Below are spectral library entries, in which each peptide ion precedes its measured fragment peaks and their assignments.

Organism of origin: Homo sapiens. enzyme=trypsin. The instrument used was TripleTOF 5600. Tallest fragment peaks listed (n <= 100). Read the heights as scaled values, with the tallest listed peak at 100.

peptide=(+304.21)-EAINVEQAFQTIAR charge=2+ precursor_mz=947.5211
139.09[1]
141.10[2]
143.10[3]
145.11[2]
147.11[3]
149.12[2]
175.12[5] [y1]
201.18[5]
203.19[2]
205.19[1]
219.20[2]
229.13[2] [y2-NH3]
246.16[2] [y2]
304.23[1]
305.21[2] [intact tag]
406.27[1] [a1]
433.26[1]
434.25[20] [b1]
460.29[2] [y4]
477.29[2] [a2]
505.29[12] [b2]
590.37[2] [a3]
618.38[8] [b3]
732.42[6] [b4]
735.43[1] [y6]
806.45[2] [y7]
831.47[2]
934.51[4] [y8]
938.51[2] [precursor-H2O²⁺]
939.01[6] [precursor-NH3²⁺]
939.50[1]
960.55[2]
1063.51[1]
1063.58[4]
1064.55[3]
1088.59[2] [b7]
1159.62[1] [b8]
1162.60[2] [y10]
1276.67[10] [y11]
1277.74[1]
1389.71[1]
1389.80[3]
1390.73[2]
1460.80[10] [y13]
1571.82[1]
1589.84[10]
1894.03[100] [precursor]
Posterior probability: 99%

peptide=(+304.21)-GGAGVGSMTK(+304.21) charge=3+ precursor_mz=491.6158
104.05[15] [immonium M]
129.10[8]
130.09[2]
139.09[4]
141.10[7]
143.08[8]
143.10[11]
144.10[2]
145.06[2]
145.11[13]
147.11[8]
149.12[3]
153.11[2]
157.10[3]
158.09[2]
159.10[2]
160.08[4]
161.11[4]
162.10[2]
163.11[3]
165.12[2]
169.11[1]
175.12[2]
182.10[3]
186.11[1]
187.13[2]
188.11[1]
188.15[1]
191.09[3]
201.18[40]
203.18[10]
205.10[2]
205.19[9]
213.12[2]
215.09[1]
215.12[3]
219.08[1] [internal-SM]
219.19[18]
221.20[6]
223.20[3]
226.12[2]
230.10[2]
233.10[3]
233.13[3]
258.09[2]
272.11[1]
274.16[2]
301.15[1] [internal-GVGS]
304.22[2]
305.21[8] [intact tag]
314.18[1]
316.17[3]
329.12[1]
333.20[2] [y3-H2O²⁺]
334.18[2]
352.20[2] [y8³⁺]
361.23[1]
362.23[15] [b1]
377.22[1]
391.25[2] [a2]
405.23[2] [y5-H2O²⁺]
418.25[2]
418.29[4]
419.25[33] [b2]
433.27[1]
434.26[1]
450.31[3]
451.31[46] [y1]
461.30[3]
462.30[13] [a3]
489.29[2]
519.32[5]
520.30[1]
534.35[3] [y2-H2O]
546.32[5]
547.31[100] [b4]
551.36[3]
552.36[52] [y2]
562.35[4]
600.38[1]
618.38[14] [a5]
646.38[19]
646.38[3] [b5]
665.41[2]
677.40[2]
683.41[6] [y3]
703.40[19] [b6]
744.41[2]
752.41[1] [y4-H2O]
762.44[6] [a7]
770.43[2] [y4]
771.41[1]
772.42[21] [b7-H2O]
790.43[13] [b7]
809.44[5] [y5-H2O]
827.46[7] [y5]
827.46[3]
903.46[1] [b8-H2O]
921.47[2] [b8]
982.59[2]
Posterior probability: 99%

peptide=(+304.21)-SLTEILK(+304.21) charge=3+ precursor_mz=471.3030
102.06[8]
129.10[5]
130.05[2]
130.09[3]
139.09[5]
140.08[2]
141.10[8]
143.10[15]
145.11[14]
147.11[8]
149.12[4]
157.10[2]
159.10[3]
161.11[2]
163.11[3]
170.05[2]
173.13[2]
175.12[4]
185.09[2]
187.13[1]
188.15[2]
197.13[6]
199.18[6]
200.18[2]
201.18[44]
203.10[2] [internal-TE-CO]
203.19[13]
205.19[10]
211.11[2]
213.09[3] [internal-TE-H2O]
213.13[3]
215.13[13]
219.20[26]
221.20[9]
223.20[5]
227.18[2]
231.10[6] [internal-TE]
233.13[4]
255.15[4]
277.12[2]
282.70[3] [y2²⁺]
284.17[3]
303.21[2]
305.21[13] [intact tag]
326.18[2]
329.19[2]
344.19[2]
346.22[3]
347.21[2]
362.23[5]
364.25[3] [a1]
373.23[2]
374.23[30]
391.24[2]
392.24[40] [b1]
404.28[2]
406.28[2]
416.23[7]
419.26[2]
434.25[8]
450.31[6]
451.32[100] [y1]
459.32[3]
461.30[2]
476.25[2]
477.33[8] [a2]
487.32[13] [b2-H2O]
505.33[24] [b2]
519.34[2]
529.31[7]
547.34[5]
562.35[5]
562.39[2]
563.39[3]
564.40[48] [y2]
568.24[1]
570.36[2]
588.36[37]
588.37[5] [b3-H2O]
605.29[3]
605.39[2]
606.38[16] [b3]
642.38[2]
643.40[3]
652.29[2]
660.42[2]
677.48[6] [y3]
689.41[2]
691.39[4]
707.43[9] [a4]
717.40[16]
717.41[4] [b4-H2O]
734.42[5]
735.42[81] [b4]
752.35[3]
768.37[2]
769.37[3]
806.54[2]
820.50[3]
848.50[15] [b5]
Posterior probability: 95%

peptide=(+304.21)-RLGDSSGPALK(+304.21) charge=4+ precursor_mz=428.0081
110.07[31]
132.07[12]
136.08[16]
139.09[12]
141.10[27]
142.10[11]
143.10[41]
145.11[33]
147.11[17]
153.11[60]
158.08[20]
159.10[13]
160.09[12]
161.11[12]
162.09[14]
163.11[17]
165.12[9]
175.12[50]
200.18[9]
201.11[11]
201.18[100]
203.18[42]
205.19[20]
215.12[8]
219.19[39]
221.19[14]
223.20[8]
258.11[8]
274.19[9] [y2-NH3²⁺]
277.15[8]
304.23[9]
305.21[36] [intact tag]
322.23[13]
323.22[24]
373.14[10]
417.24[8] [b5²⁺]
418.30[34]
420.23[11]
433.28[9]
440.28[17]
444.28[12]
446.76[11]
450.32[11]
451.32[75] [y1]
460.76[11] [b6²⁺]
480.26[14] [b7-H2O²⁺]
489.27[61] [b7²⁺]
537.80[20] [b8²⁺]
550.31[9]
550.36[9]
551.34[9]
564.40[11] [y2]
581.36[23]
614.39[6] [b3-NH3]
635.44[8] [y3]
673.33[5]
690.44[6]
692.45[6]
694.43[5]
706.43[9]
708.43[14]
710.43[9]
712.45[11]
713.39[5]
729.41[5] [b4-NH3]
746.42[3]
746.44[17] [b4]
854.54[98]
869.43[3]
891.47[3]
920.55[3]
947.52[5]
949.52[3]
949.62[3]
977.56[11]
978.53[12]
1001.53[3]
1032.50[3]
1277.74[2]
1323.74[2]
1339.70[3]
1372.74[2]
1383.66[2]
1401.67[2]
1418.89[2]
1522.93[2]
Posterior probability: 99%

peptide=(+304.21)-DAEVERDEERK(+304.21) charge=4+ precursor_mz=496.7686
102.06[15] [immonium E]
110.07[19]
139.09[10]
141.10[24]
143.10[35]
145.11[21]
147.11[13]
153.11[26]
157.10[10]
158.09[19]
159.10[18]
160.09[8]
160.12[8]
161.11[13]
162.10[9]
163.11[29]
165.12[10]
173.10[9]
175.12[29]
188.15[7]
201.09[8]
201.13[8]
201.18[77]
203.19[23]
205.19[11]
219.19[29]
221.20[17]
226.12[7]
230.12[6]
272.15[7]
304.16[20]
304.22[8] [y2²⁺]
305.21[16] [intact tag]
316.12[8]
323.22[21]
388.29[9]
402.14[7]
414.29[7]
419.24[7]
420.24[100] [b1]
421.24[8]
433.25[8] [y4²⁺]
451.32[17] [y1]
463.30[9]
466.72[7]
491.27[27] [b2]
518.30[6]
538.29[8]
560.79[13]
561.31[3]
566.77[7]
590.40[6] [y2-NH3]
592.30[6]
592.36[9]
601.29[6]
602.31[6] [b3-H2O]
614.66[3]
620.32[36] [b3]
624.81[12] [b8²⁺]
625.32[9]
643.34[7]
674.38[6]
687.34[9]
688.34[13]
700.33[10]
704.34[5]
712.36[5]
719.39[12] [b4]
736.47[29] [y3]
772.37[5]
816.35[5]
830.39[5]
840.42[7]
848.45[7] [b5]
872.40[3]
883.55[6]
915.39[5]
944.44[9]
958.46[4]
959.40[2]
975.45[5]
980.44[3]
1000.37[3]
1039.43[2]
1046.47[2]
1073.51[3]
1078.54[2]
1090.50[2]
1173.58[2]
1176.47[2]
1220.61[10]
1281.64[2]
1461.82[2]
1551.75[24]
1564.81[14] [y10]
1592.93[1]
1678.85[8]
1984.07[95]
Posterior probability: 99%